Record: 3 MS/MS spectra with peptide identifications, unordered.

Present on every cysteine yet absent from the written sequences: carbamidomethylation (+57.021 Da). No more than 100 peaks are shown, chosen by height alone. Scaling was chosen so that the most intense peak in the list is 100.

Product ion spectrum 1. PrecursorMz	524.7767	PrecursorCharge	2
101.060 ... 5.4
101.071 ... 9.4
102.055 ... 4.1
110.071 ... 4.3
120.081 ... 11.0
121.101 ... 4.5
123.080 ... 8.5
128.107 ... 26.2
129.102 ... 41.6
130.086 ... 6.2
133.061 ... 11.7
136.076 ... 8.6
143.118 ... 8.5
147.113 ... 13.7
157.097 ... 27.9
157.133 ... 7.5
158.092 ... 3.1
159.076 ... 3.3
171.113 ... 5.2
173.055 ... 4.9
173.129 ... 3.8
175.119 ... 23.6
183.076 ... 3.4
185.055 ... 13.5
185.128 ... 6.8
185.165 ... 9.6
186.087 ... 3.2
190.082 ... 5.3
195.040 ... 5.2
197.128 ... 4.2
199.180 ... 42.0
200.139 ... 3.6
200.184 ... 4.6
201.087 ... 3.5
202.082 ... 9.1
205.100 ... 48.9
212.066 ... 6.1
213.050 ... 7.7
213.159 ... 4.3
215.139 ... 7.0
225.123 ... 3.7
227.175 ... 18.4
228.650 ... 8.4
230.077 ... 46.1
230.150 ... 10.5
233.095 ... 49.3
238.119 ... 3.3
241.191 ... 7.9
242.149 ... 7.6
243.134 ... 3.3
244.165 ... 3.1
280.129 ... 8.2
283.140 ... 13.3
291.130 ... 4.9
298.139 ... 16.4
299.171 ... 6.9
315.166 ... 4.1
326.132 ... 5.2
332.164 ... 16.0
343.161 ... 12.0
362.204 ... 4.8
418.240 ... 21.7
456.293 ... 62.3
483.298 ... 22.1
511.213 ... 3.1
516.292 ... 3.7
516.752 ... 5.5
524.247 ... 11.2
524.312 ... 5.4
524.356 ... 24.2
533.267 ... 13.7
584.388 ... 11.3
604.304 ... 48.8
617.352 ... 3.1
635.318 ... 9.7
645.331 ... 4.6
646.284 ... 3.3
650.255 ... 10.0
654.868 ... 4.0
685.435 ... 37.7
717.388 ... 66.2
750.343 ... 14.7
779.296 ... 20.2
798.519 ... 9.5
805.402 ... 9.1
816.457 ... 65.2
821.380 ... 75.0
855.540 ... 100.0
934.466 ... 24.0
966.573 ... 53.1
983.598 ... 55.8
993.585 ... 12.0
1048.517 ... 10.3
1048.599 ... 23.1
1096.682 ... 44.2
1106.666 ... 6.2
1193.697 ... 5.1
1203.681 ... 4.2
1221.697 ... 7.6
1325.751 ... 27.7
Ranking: {"TMVLADGSVR": 0.99}
Formula: C43H77N13O15S
Precursor mass error: +0.5 ppm
Intensity explained: 22%
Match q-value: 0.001
Stretches of unproven order: T1-M2, G7-V9
Interpreted peaks:
158.092  y1-NH3
175.119  y1
205.100  a2
233.095  b2
332.164  b3
418.240  y4
533.267  y5
604.304  y6
717.388  y7
816.457  y8

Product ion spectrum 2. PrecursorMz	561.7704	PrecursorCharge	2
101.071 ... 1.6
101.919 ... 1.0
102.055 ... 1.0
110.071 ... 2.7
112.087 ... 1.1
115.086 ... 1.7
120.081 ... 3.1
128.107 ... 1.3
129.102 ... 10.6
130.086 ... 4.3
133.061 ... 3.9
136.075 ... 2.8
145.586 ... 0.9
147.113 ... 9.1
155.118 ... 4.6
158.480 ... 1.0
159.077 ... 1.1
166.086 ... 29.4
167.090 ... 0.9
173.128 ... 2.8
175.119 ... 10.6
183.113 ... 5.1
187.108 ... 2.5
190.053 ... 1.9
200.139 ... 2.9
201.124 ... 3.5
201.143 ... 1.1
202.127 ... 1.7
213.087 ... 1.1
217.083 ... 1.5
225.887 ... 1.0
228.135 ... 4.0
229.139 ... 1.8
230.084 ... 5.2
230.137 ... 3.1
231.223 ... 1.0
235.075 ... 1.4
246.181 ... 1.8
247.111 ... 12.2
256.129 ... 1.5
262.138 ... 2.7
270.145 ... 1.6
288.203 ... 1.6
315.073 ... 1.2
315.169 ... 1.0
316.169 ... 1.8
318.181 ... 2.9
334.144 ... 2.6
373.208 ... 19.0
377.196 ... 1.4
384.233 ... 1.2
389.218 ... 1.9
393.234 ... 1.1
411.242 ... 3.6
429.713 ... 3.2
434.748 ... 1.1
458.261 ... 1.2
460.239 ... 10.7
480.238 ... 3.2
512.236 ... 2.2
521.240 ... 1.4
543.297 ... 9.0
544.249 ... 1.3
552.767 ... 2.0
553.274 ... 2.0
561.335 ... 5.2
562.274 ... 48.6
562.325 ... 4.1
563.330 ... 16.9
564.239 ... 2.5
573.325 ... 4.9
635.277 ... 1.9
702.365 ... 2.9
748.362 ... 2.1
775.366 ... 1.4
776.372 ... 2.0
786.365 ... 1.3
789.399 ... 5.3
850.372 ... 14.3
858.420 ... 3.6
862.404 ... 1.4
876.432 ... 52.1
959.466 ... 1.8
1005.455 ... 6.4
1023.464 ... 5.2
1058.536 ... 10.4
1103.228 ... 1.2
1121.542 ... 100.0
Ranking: {"VM[Oxidation]SSEISPEK": 0.99}
Formula: C46H79N11O19S
Precursor mass error: -1.1 ppm
Intensity explained: 32%
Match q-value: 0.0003
Stretches of unproven order: P8-E9
Interpreted peaks:
102.055  E immonium
129.102  y1-H2O
130.086  y1-NH3
147.113  y1
183.113  b2-CH4SO
247.111  b2
270.145  b3-CH4SO
334.144  b3
373.208  y3
429.713  y8-H2O 2+
460.239  y4
480.238  y9-CH4SO 2+
512.236  y9 2+
552.767  p-H2O 2+
573.325  y5
702.365  y6
789.399  y7
858.420  y8-H2O
876.432  y8
959.466  y9-CH4SO
1005.455  y9-H2O
1023.464  y9

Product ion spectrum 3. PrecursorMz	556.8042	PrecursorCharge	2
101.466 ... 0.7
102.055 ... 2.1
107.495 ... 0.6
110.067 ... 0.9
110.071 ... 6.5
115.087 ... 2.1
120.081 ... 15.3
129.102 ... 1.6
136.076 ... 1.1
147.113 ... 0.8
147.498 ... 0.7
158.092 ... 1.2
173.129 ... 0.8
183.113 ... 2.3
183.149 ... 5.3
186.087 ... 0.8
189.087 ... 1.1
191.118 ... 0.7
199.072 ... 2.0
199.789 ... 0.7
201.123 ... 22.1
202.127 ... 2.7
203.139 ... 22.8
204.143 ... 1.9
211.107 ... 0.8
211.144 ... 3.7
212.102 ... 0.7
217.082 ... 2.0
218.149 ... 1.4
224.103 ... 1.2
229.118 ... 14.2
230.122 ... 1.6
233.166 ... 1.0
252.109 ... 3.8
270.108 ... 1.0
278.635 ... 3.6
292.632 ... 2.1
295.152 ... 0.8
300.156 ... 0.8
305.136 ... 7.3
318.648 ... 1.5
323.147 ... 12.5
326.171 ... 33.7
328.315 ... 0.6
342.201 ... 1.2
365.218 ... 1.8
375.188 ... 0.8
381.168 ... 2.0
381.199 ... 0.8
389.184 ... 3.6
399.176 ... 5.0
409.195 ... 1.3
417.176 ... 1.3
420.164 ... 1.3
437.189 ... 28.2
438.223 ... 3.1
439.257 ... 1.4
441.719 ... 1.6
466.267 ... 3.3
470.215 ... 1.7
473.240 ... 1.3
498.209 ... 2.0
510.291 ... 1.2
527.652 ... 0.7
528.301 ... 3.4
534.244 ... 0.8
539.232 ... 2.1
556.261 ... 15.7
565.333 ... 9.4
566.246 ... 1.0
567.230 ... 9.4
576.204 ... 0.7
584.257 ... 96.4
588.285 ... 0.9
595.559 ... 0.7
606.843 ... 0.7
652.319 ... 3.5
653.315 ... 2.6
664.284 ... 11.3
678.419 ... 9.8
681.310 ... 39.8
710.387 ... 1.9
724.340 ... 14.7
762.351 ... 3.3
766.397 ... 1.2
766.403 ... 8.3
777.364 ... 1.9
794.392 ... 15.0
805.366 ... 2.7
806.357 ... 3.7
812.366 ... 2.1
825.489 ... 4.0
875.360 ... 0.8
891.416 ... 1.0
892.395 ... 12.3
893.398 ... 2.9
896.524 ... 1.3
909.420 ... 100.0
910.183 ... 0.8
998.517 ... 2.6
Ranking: {"ESAFIVTFAK": 0.90}
Formula: C53H81N11O15
Precursor mass error: +2.2 ppm
Intensity explained: 13%
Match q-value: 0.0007
Stretches of unproven order: E1-S2
Interpreted peaks:
102.055  a1
120.081  F immonium
129.102  y1-H2O
147.113  y1
189.087  a2
199.072  b2-H2O
201.123  y2-NH3
202.127  y2-NH3 isotope
217.082  b2
218.149  y2
270.108  b3-H2O
365.218  y3
417.176  b4-H2O
466.267  y4
565.333  y5
678.419  y6
825.489  y7
896.524  y8

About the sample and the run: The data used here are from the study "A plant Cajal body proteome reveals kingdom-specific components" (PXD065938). The sample analysed here came from Nicotiana benthamiana. Formaldehyde-fixed leaves; FANS then FAPS of CoilinA-GFP particles, ultracentrifugation; or TurboID biotin labelling with streptavidin enrichment. SDS-PAGE in-gel digestion, C18 StageTips; nanoLC-MS/MS on Exploris 480 (top20 HCD) or Q Exactive HF (top7). Digest: trypsin. Note that fragments of known charge are reported as if singly charged.